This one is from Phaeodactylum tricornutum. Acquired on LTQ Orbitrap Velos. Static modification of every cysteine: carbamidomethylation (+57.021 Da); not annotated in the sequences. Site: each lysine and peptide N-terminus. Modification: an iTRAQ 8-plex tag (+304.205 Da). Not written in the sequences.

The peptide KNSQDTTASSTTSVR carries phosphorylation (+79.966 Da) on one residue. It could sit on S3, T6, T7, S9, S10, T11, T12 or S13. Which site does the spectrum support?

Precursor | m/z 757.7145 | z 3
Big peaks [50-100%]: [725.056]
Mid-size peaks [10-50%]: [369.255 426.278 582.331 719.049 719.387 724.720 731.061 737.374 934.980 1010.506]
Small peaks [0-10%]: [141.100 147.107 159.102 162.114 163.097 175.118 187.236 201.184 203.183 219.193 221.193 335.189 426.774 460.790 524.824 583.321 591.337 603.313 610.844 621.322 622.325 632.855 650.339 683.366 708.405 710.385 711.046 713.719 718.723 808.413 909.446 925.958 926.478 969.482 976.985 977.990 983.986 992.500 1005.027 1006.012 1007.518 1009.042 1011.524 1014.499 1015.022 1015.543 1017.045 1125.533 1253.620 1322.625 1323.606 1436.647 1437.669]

The position is S3, as in KNS[Phospho]QDTTASSTTSVR. Compatible with y10 at 1010.506 and y11 at 1125.533: S3. Not compatible: T6. A modification at S3 accounts for y9 at 909.446, y10 at 1010.506 and y11 at 1125.533, whereas one at T7 does not. The modification must be on S3, not on S9, to fit y7 at 737.374, y8 at 808.413 and y10 at 1010.506.

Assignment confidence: 99%
Assignments:
y1	175.118
b1++	369.255
b2++	426.278
b2++ 13C	426.774
b3-H3PO4++	460.790
b4-H3PO4++	524.824
b5-H3PO4++	582.331
b5-H2O++	622.325
b6-H3PO4++	632.855
y6	650.339
b7-H3PO4++	683.366
precursor-H3PO4+++	725.056
y7	737.374
y8	808.413
y9	909.446
y10-H2O	992.500
y10	1010.506
y10 13C	1011.524
y11	1125.533
y13-H3PO4	1322.625
y14-H3PO4	1436.647
y14-H3PO4 13C	1437.669